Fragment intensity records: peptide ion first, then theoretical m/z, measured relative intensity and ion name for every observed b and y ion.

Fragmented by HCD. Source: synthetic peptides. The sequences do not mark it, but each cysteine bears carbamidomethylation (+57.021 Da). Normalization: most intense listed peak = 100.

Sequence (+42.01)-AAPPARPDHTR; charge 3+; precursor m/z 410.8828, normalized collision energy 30
175.119,8 <y1>
185.092,4 <b2>
391.207,1 <y6++>
413.226,17 <y3>
426.725,4 <y7++>
475.252,100 <y8++>
523.778,62 <y9++>
559.297,12 <y10++>
625.305,4 <y5>

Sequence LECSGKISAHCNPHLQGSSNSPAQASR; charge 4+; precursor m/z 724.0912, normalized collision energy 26
243.134,36 <b2>
315.172,50 <y6++>
333.188,9 <y3>
358.688,14 <y7++>
403.165,9 <b3>
461.247,14 <y4>
532.284,18 <y5>
542.266,5 <b10++>
595.281,5 <y12++>
611.623,18 <b16+++>
629.337,100 <y6>
630.630,9 <b17+++>
649.966,5 <y18+++>
651.823,5 <y13++>
659.640,9 <b18+++>
675.313,5 <b6>
679.303,5 <b12++>
688.651,9 <b19+++>
716.369,23 <y7>
726.665,32 <b20+++>
740.351,5 <y21+++>
755.676,45 <b21+++>
768.879,5 <y15++>
796.359,18 <b14++>
802.056,9 <y23+++>
830.411,18 <y8>
831.067,23 <y24+++>
852.901,14 <b15++>
884.410,82 <y25+++>
905.916,9 <y17++>
917.444,14 <y9>
927.424,18 <y26+++>
1032.473,5 <b19++>
1061.497,18 <y11>
1089.494,14 <b20++>
1133.010,14 <b21++>
1189.556,9 <y12>

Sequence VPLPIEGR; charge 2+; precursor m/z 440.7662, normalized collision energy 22
197.128,28 <b2>
232.140,4 <y2>
286.164,17 <y5++>
310.213,22 <b3>
342.706,15 <y6++>
361.183,1 <y3>
391.232,84 <y7++>
474.267,3 <y4>
571.320,100 <y5>
649.392,1 <b6>
684.404,25 <y6>
781.457,10 <y7>

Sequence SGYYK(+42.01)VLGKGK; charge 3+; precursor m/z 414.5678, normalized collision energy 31
145.061,28 <b2>
147.113,7 <y1>
204.134,39 <y2>
251.671,4 <y5++>
308.124,24 <b3>
321.150,2 <b5++>
332.229,16 <y3>
386.258,28 <y7++>
389.251,77 <y4>
467.790,53 <y8++>
471.187,8 <b4>
502.335,100 <y5>
549.321,14 <y9++>
577.832,11 <y10++>
601.403,94 <y6>
641.293,9 <b5>
740.361,1 <b6>
771.509,52 <y7>
934.572,22 <y8>

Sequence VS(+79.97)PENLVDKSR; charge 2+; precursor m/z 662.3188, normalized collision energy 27
175.119,3 <y1>
262.151,4 <y2>
267.074,5 <b2>
390.246,25 <y3>
416.238,4 <y7++>
505.273,14 <y4>
529.285,100 <y9++>
604.341,35 <y5>
612.785,5 <y10++>
717.425,13 <y6>
831.468,22 <y7>
960.511,14 <y8>
1057.564,11 <y9>

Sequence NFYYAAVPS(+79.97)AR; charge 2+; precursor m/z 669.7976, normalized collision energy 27
175.119,46 <y1>
246.156,13 <y2>
262.119,83 <b2>
425.182,100 <b3>
510.207,49 <y4>
588.245,13 <b4>
609.276,27 <y5>
680.313,34 <y6>
730.320,15 <b6>
751.350,59 <y7>
914.413,62 <y8>
1077.476,58 <y9>

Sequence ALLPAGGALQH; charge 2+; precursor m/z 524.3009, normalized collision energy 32
156.077,34 <y1>
185.128,58 <b2>
284.135,8 <y2>
298.213,8 <b3>
375.698,100 <y8++>
397.219,6 <y3>
432.240,12 <y9++>
468.257,4 <y4>
525.278,6 <y5>
582.299,37 <y6>
653.337,32 <y7>
750.389,80 <y8>
863.473,5 <y9>

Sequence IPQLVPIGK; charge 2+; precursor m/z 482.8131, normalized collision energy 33
147.113,9 <y1>
204.134,21 <y2>
211.144,7 <b2>
317.218,1 <y3>
339.203,18 <b3>
414.271,58 <y4>
426.271,100 <y8++>
452.287,3 <b4>
513.340,12 <y5>
551.355,5 <b5>
626.424,27 <y6>
648.408,3 <b6>
754.482,18 <y7>
851.535,9 <y8>

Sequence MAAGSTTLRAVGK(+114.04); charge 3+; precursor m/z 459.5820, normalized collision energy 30
203.085,100 <b2>
261.156,80 <y1>
274.122,20 <b3>
318.177,73 <y2>
331.143,3 <b4>
417.246,8 <y3>
429.761,3 <y7++>
445.232,2 <b9++>
480.285,6 <y8++>
480.750,3 <b10++>
488.283,6 <y4>
523.801,33 <y9++>
552.312,14 <y10++>
558.795,2 <b12++>
587.831,13 <y11++>
623.349,10 <y12++>
644.384,21 <y5>
757.468,24 <y6>
858.516,40 <y7>
959.563,18 <y8>
1046.595,12 <y9>
1059.562,1 <b11>
1103.617,10 <y10>

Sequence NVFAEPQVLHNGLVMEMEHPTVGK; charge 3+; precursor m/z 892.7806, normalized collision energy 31
147.113,14 <y1>
204.134,12 <y2>
214.119,90 <b2>
251.155,10 <y5++>
303.203,11 <y3>
361.187,58 <b3>
404.250,9 <y4>
432.224,18 <b4>
501.303,100 <y5>
561.267,7 <b5>
579.768,4 <y10++>
638.362,26 <y6>
767.405,11 <y7>
771.376,4 <y14++>
786.378,3 <b7>
839.906,14 <y15++>
896.448,9 <y16++>
898.445,22 <y8>
945.982,7 <y17++>
1027.488,15 <y9>
1058.537,78 <y19++>
1123.059,8 <y20++>
1135.589,4 <b10>
1158.577,38 <y21++>
1232.112,40 <y22++>
1257.597,13 <y11>
1427.702,13 <y13>
1541.745,16 <y14>
1678.804,13 <y15>
1791.888,8 <y16>